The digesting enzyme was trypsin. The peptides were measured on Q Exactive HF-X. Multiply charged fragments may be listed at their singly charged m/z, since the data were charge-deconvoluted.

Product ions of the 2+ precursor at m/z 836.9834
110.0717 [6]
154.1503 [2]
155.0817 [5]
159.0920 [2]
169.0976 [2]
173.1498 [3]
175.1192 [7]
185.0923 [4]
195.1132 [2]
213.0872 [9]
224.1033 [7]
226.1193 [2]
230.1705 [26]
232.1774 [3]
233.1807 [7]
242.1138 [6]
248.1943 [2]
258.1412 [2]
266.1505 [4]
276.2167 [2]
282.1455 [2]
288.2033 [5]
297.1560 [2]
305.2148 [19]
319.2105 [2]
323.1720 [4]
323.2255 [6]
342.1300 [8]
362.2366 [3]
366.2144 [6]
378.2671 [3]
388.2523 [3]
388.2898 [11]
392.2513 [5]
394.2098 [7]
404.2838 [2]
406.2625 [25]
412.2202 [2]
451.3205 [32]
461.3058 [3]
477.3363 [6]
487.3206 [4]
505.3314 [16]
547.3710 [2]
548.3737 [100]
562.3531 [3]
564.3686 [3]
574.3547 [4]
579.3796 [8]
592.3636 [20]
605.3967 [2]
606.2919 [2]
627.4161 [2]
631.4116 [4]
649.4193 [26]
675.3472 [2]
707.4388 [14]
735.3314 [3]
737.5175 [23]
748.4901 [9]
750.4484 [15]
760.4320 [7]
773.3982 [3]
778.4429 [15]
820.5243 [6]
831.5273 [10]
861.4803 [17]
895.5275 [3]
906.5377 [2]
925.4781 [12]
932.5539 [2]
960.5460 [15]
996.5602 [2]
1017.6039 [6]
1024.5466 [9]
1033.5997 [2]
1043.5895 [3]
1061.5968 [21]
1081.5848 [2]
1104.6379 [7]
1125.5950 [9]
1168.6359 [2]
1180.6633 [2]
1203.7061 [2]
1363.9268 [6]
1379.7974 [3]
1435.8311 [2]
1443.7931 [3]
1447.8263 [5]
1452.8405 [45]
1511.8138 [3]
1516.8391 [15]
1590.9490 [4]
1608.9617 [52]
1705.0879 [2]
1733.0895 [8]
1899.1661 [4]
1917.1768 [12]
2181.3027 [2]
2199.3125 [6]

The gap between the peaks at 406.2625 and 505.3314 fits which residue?
The two peaks differ by 99.0689; this matches valine (V), residue mass 99.0684.

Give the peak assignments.
451.32 y1+
548.37 y2+
649.42 y3+
748.49 y4+
895.53 y5+
1168.64 y7+
406.26 b1+
505.33 b2+
592.36 b3+
778.44 b4+
925.48 b5+
1024.55 b6+
1125.60 b7+
631.41 y3-H2O+
831.53 y5-CH4SO+
1017.60 y6-CH4SO+
1104.64 y7-CH4SO+
1203.71 y8-CH4SO+
487.32 b2-H2O+
574.35 b3-H2O+
760.43 b4-H2O+
861.48 b5-CH4SO+
960.55 b6-CH4SO+
1061.60 b7-CH4SO+
378.27 a1+
477.34 a2+
564.37 a3+
750.45 a4+
159.09 immonium W
305.21 intact tag

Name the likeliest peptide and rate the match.
[TMTpro]-TVSWM[Oxidation]VTPK[TMTpro] [very high]